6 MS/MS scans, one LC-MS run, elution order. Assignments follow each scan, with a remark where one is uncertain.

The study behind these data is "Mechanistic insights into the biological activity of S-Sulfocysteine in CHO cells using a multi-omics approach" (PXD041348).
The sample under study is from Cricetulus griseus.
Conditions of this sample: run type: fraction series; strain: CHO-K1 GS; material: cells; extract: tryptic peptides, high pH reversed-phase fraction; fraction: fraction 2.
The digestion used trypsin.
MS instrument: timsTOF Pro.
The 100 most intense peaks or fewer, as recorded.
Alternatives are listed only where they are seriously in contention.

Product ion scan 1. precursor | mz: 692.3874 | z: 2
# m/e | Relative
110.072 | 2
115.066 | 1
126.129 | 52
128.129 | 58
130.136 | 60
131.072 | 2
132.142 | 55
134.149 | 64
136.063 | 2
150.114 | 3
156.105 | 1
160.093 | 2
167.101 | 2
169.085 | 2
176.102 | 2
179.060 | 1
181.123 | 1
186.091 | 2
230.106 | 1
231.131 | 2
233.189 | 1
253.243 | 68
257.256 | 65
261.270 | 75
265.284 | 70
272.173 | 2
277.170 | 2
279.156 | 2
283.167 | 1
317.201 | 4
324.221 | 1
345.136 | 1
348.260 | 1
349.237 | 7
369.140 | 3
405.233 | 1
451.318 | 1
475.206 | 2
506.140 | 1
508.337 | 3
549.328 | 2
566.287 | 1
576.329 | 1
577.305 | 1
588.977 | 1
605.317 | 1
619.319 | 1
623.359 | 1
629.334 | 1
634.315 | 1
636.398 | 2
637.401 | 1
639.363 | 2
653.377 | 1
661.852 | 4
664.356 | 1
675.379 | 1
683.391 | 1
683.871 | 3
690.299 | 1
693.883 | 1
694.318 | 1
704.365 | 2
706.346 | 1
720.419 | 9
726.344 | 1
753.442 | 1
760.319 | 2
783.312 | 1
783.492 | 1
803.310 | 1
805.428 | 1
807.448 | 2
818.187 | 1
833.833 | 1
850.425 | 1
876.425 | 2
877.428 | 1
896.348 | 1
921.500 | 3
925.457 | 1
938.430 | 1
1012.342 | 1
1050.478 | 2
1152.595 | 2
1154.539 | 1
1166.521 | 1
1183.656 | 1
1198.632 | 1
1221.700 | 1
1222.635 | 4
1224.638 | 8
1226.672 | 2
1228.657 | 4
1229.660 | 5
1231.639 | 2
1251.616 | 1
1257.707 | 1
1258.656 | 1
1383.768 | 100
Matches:
1. [+304.2071]-SANSPDGK[+304.2071] - 0.90
Precursor mass error: -3.5 ppm; Share of listed intensity explained: 50%; Residues the ladder does not order: S1-A2
Identified fragments: 126.13 (reporter), 128.13 (reporter), 130.14 (reporter), 132.14 (reporter), 134.15 (reporter), 451.32 (y1), 508.34 (y2), 549.33 (a3), 623.36 (y3), 664.36 (b4), 683.39 (p-H2O++), 683.87 (p-NH3++), 720.42 (y4), 807.45 (y5), 876.43 (b6), 877.43 (b6 isotope), 921.50 (y6), 1383.77 (p)

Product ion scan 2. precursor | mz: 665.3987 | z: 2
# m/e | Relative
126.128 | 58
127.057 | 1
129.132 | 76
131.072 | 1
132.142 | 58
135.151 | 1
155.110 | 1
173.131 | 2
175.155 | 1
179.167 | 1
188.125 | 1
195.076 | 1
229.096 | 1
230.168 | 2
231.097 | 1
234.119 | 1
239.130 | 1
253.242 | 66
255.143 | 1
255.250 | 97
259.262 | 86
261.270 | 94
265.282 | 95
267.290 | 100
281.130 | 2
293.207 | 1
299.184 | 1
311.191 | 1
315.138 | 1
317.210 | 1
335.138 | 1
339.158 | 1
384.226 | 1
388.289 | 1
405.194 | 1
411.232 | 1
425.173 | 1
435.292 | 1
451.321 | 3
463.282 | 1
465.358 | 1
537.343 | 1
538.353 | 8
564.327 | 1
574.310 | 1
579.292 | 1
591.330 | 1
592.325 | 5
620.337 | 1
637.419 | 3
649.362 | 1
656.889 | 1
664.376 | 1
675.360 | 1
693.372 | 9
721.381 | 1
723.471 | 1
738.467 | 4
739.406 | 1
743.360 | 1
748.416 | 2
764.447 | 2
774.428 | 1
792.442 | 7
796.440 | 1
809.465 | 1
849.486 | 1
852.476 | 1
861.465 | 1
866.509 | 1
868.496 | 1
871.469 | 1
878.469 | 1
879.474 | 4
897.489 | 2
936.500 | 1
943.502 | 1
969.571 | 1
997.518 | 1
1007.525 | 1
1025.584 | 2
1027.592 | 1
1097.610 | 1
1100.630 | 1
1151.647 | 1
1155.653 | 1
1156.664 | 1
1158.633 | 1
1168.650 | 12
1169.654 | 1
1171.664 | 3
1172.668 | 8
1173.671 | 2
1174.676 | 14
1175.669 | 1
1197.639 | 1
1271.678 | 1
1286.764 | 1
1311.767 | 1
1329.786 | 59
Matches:
1. [+304.2071]-GTETVSK[+304.2071] - 0.90
Precursor mass error: +2.4 ppm; Share of listed intensity explained: 32%; Residues the ladder does not order: G1-T2
Identified fragments: 126.13 (reporter), 129.13 (reporter), 132.14 (reporter), 135.15 (reporter), 435.29 (a2), 451.32 (y1), 463.28 (b2), 538.35 (y2), 564.33 (a3), 574.31 (b3-H2O), 592.33 (b3), 637.42 (y3), 656.89 (p-NH3++), 675.36 (b4-H2O), 693.37 (b4), 738.47 (y4), 764.45 (a5), 774.43 (b5-H2O), 792.44 (b5), 861.47 (b6-H2O), 879.47 (b6), 1329.79 (p)

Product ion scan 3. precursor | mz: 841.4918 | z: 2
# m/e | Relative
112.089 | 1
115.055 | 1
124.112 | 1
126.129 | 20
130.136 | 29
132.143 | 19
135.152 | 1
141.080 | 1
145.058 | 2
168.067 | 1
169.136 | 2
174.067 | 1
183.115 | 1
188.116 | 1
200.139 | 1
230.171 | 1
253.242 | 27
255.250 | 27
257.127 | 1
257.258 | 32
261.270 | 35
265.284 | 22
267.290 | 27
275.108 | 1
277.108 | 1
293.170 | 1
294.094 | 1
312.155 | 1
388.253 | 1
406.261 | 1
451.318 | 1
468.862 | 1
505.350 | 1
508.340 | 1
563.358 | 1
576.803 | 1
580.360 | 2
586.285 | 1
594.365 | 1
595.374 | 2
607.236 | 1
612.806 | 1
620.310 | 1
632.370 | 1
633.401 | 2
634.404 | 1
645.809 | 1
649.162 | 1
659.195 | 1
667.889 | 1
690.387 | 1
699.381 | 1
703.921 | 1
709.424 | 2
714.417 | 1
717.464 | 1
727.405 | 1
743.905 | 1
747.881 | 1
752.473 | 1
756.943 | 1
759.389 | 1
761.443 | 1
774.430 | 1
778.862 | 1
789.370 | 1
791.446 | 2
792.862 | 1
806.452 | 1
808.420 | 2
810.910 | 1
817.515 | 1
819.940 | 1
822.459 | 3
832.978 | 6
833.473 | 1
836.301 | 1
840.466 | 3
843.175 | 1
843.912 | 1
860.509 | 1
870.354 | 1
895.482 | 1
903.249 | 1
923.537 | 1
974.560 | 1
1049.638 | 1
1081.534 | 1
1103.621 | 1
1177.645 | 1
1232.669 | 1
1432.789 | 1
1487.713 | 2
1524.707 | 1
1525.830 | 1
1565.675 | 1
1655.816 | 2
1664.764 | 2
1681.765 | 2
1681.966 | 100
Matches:
1. [+304.2071]-TVQQVNQEK[+304.2071] - 0.90
Precursor mass error: +2.1 ppm; Share of listed intensity explained: 44%; Residues the ladder does not order: none
Identified fragments: 126.13 (reporter), 130.14 (reporter), 132.14 (reporter), 135.15 (reporter), 406.26 (b1), 451.32 (y1), 580.36 (y2), 761.44 (b4), 822.46 (y4), 832.98 (p-NH3++), 833.47 (p-NH3++ isotope), 860.51 (b5), 974.56 (b6), 1177.65 (y7), 1681.97 (p)

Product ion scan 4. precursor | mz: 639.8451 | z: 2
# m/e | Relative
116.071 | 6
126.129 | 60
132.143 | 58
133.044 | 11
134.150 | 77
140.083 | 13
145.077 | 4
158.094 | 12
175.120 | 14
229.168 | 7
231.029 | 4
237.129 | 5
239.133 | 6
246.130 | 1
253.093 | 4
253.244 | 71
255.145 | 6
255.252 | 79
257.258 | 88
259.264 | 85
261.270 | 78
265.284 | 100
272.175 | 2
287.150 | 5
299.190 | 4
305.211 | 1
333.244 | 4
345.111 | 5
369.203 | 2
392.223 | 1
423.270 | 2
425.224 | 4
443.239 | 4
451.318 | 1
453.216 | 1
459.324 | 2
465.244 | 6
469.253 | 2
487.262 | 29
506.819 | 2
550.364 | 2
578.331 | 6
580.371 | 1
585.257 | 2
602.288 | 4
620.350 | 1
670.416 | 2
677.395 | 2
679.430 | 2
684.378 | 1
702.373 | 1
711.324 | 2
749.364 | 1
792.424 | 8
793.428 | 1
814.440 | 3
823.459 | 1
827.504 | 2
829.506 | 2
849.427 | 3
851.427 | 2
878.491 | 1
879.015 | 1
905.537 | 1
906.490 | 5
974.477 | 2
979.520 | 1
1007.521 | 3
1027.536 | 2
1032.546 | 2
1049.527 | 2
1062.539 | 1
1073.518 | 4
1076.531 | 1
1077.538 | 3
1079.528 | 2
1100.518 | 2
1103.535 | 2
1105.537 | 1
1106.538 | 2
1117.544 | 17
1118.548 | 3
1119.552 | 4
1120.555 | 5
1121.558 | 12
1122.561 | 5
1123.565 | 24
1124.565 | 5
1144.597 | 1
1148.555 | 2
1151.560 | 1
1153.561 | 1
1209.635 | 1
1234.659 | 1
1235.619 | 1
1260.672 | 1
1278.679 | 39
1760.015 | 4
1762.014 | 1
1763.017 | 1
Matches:
1. [+304.2071]-C[+57.0215]LVDGGTPR - 0.90
Precursor mass error: +2.6 ppm; Share of listed intensity explained: 32%; Residues the ladder does not order: G5-T7
Identified fragments: 126.13 (reporter), 132.14 (reporter), 133.04 (immonium C(cam)), 134.15 (reporter), 158.09 (y1-NH3), 175.12 (y1), 255.15 (y2-NH3), 272.18 (y2), 465.24 (b1), 469.25 (y5-H2O), 487.26 (y5), 578.33 (b2), 585.26 (y6-NH3), 602.29 (y6), 677.40 (b3), 792.42 (b4), 793.43 (b4 isotope), 814.44 (y8), 979.52 (a7), 1007.52 (b7), 1278.68 (p)

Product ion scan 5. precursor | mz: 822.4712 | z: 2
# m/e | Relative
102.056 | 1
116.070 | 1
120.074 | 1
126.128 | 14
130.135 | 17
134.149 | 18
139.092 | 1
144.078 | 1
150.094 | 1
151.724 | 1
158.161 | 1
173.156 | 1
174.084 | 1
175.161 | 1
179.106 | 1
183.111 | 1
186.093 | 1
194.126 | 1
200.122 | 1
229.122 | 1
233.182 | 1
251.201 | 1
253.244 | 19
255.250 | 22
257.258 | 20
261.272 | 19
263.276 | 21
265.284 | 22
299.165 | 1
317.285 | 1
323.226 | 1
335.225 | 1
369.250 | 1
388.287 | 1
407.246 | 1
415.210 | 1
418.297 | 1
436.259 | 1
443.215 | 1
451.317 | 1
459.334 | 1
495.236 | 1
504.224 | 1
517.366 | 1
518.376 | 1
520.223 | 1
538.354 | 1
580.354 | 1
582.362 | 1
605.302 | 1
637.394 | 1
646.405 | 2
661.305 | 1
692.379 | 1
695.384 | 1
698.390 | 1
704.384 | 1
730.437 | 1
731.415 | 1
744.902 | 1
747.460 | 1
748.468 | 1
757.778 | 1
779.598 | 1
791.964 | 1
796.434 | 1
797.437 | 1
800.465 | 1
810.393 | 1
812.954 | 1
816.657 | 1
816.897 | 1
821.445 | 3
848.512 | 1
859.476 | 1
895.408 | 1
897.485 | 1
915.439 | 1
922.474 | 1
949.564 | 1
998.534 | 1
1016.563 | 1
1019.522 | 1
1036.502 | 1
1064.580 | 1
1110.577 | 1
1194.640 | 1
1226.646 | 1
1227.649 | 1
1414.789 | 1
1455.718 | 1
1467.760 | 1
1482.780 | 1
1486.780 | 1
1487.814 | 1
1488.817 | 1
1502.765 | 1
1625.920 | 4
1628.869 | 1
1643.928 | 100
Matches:
1. [+304.2071]-LVETTTDEK[+304.2071] - 0.90
Precursor mass error: +0.2 ppm; Share of listed intensity explained: 51%; Residues the ladder does not order: none
Identified fragments: 102.06 (immonium E), 126.13 (reporter), 130.14 (reporter), 134.15 (reporter), 418.30 (b1), 451.32 (y1), 517.37 (b2), 580.35 (y2), 605.30 (y8-NH3++), 646.41 (b3), 695.38 (y3), 747.46 (b4), 796.43 (y4), 797.44 (y4 isotope), 848.51 (b5), 897.49 (y5), 949.56 (b6), 998.53 (y6), 1064.58 (b7), 1226.65 (y8), 1227.65 (y8 isotope), 1643.93 (p)

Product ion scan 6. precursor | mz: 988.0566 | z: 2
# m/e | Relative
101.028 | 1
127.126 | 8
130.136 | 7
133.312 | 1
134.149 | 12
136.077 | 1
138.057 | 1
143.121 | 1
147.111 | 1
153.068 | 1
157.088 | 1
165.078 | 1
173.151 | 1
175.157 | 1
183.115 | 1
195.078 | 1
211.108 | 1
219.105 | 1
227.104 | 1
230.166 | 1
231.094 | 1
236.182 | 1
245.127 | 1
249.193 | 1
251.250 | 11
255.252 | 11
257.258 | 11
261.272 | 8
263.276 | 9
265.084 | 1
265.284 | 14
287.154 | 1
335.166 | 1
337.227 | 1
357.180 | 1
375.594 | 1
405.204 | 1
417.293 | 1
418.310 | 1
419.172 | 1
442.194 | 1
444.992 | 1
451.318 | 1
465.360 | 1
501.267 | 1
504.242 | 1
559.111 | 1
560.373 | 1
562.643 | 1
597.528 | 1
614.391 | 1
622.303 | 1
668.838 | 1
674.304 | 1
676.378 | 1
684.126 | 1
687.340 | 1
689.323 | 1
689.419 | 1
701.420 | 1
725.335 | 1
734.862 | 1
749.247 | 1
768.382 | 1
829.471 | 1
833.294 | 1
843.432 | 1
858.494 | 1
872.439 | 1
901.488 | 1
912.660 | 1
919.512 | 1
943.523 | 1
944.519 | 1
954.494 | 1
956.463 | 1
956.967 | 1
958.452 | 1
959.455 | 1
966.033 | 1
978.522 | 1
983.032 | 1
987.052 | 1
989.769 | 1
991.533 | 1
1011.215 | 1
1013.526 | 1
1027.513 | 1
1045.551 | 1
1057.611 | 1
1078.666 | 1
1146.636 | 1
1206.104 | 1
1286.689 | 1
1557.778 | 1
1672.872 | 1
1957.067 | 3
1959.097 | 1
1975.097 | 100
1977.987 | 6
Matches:
1. [+304.2071]-IAAETELNQSYK[+304.2071] - 0.60
2. other - 0.40
Identified fragments: 127.13 (reporter), 130.14 (reporter), 134.15 (reporter), 136.08 (immonium Y), 451.32 (y1), 560.37 (b3), 614.39 (y2), 689.42 (b4), 701.42 (y3), 829.47 (y4), 901.49 (b6-H2O), 919.51 (b6), 943.52 (y5), 944.52 (y5 isotope), 1146.64 (b8), 1286.69 (y8), 1557.78 (y11), 1975.10 (p)